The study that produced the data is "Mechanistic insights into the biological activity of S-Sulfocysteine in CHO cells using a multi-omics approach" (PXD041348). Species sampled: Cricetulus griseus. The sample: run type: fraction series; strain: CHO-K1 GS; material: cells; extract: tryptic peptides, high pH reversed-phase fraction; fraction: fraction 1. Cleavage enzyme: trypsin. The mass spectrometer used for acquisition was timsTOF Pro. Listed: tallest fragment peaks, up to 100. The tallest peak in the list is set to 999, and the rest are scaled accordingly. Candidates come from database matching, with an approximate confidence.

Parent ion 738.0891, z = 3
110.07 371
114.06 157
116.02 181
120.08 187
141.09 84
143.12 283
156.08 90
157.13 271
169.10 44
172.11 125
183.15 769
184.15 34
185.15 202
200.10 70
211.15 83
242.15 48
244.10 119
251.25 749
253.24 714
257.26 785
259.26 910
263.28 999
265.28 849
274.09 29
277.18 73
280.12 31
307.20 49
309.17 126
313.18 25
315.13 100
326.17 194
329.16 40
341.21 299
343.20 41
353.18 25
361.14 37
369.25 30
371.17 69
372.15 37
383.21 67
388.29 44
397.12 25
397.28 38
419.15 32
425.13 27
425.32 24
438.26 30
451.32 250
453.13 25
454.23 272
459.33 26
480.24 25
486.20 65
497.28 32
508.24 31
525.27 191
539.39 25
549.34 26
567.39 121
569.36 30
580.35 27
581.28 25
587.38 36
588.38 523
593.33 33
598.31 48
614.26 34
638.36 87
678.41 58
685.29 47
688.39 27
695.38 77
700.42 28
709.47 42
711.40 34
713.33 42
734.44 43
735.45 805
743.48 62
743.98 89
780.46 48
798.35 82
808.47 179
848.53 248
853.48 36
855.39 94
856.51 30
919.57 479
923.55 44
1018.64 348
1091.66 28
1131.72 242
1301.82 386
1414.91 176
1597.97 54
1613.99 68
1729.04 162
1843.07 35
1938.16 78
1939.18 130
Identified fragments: y3+ = 735.45; y2+ = 588.38; y5+ = 919.57; y9+ = 1301.82; immonium H = 110.07; y6+ = 1018.64; y1+ = 451.32; y4+ = 848.53; y7+ = 1131.72; int PLD = 326.17; int PLDQA = 525.27; immonium F = 120.08; y10+ = 1414.91; y13+ = 1729.04; y15+ = 1939.18; int DQA = 315.13; y11++ M+1 = 743.98; b7+ = 798.35; int C[Carbamidomethyl]PL = 371.17; y12+ = 1613.99; int C[Carbamidomethyl]PLD = 486.20; y11++ = 743.48; int AIG = 242.15; y13-NH3++ = 856.51; b2+ = 274.09
Interpretation: [Acetyl]-AC[Carbamidomethyl]PLDQAIGLLVAIFHK[TMTpro] - almost certain, 99%
Formula: C96[13C]7H167N23[15N]2O26S
Theoretical neutral mass: 2211.2410 Da
Precursor error: +2.0 ppm
Precursor neutral mass: 2211.245 Da